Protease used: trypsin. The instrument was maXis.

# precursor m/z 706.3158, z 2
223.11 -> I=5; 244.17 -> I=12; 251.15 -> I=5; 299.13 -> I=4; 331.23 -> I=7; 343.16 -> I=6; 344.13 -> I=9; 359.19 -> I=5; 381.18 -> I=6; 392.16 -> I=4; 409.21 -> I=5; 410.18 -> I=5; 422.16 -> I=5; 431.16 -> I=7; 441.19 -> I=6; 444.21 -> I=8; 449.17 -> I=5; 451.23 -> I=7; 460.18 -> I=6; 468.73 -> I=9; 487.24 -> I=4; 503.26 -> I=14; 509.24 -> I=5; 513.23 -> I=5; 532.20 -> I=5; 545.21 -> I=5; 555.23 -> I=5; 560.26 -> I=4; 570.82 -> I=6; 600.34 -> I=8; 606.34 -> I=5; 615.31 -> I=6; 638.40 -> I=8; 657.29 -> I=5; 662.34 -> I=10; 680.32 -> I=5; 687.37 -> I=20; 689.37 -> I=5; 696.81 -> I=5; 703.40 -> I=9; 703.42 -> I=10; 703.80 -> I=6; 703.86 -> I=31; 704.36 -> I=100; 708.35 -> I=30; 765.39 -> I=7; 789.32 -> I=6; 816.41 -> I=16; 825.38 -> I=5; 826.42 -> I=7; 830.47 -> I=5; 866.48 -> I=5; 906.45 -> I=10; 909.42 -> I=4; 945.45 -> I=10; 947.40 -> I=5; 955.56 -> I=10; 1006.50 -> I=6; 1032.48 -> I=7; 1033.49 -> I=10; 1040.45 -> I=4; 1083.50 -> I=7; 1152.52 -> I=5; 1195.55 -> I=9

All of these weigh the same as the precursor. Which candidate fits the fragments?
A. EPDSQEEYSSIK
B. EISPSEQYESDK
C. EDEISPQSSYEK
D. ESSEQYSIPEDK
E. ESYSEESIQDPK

E - ESYSEESIQDPK.

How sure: 0.99
Peak annotations: 687.37: y6, 816.41: y7, 244.17: y2, 945.45: y8, 1195.55: y10, 600.34: y5, 1032.48: y9, 449.17: b4-H2O, 359.19: y3